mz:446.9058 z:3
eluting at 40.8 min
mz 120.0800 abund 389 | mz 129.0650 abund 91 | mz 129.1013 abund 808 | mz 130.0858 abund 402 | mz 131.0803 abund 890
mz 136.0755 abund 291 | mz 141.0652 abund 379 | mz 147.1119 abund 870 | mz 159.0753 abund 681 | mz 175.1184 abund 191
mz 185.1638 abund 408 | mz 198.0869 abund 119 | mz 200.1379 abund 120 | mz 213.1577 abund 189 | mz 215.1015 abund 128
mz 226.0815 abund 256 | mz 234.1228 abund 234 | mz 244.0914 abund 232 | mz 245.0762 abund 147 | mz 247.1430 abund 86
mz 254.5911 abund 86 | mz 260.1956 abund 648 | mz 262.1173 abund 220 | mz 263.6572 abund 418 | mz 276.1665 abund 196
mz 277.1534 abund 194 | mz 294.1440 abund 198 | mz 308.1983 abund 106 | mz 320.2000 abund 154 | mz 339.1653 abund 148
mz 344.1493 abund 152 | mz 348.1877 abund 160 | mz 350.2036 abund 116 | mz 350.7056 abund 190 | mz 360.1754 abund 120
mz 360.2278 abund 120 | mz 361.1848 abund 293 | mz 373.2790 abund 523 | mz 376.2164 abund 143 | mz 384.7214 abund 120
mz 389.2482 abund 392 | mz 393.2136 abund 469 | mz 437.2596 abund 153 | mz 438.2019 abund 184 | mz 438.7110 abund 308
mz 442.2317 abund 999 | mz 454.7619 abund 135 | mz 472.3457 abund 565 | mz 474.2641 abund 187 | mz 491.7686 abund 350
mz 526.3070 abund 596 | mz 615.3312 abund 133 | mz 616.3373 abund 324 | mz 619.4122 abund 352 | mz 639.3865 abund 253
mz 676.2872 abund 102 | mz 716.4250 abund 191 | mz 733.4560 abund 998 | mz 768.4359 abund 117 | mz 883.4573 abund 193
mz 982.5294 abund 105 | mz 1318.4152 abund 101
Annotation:
175.1184	y1
276.1665	y2
389.2482	y3
526.3070	y4
263.6572	y4(2+)
639.3865	y5
320.2000	y5(2+)
768.4359	y6
384.7214	y6(2+)
883.4573	y7
442.2317	y7(2+)
982.5294	y8
491.7686	y8(2+)
244.0914	b2
226.0815	b2-H2O
339.1653	b3-H2O
Match: ENLVDEIHLTR [secure]
Chemical formula: C57H95N17O20
Calculated mass: 1337.6939 Da
Precursor error: +1.2 ppm
Source protein: Putative dihydrofolate reductase (dhfr-1, Q93341)
Residues: 126-136
Taxon: Caenorhabditis elegans
Neutral mass: 1337.696 Da

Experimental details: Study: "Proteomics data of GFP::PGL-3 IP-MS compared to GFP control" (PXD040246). The biological source of the sample is Caenorhabditis elegans. Conditions of this sample: material: embryos; treatment: heat stress (26 °C); extract: GFP-Trap immunoprecipitation. The proteins had been digested by trypsin. Fragmentation by HCD; spectra measured on Orbitrap Exploris 480.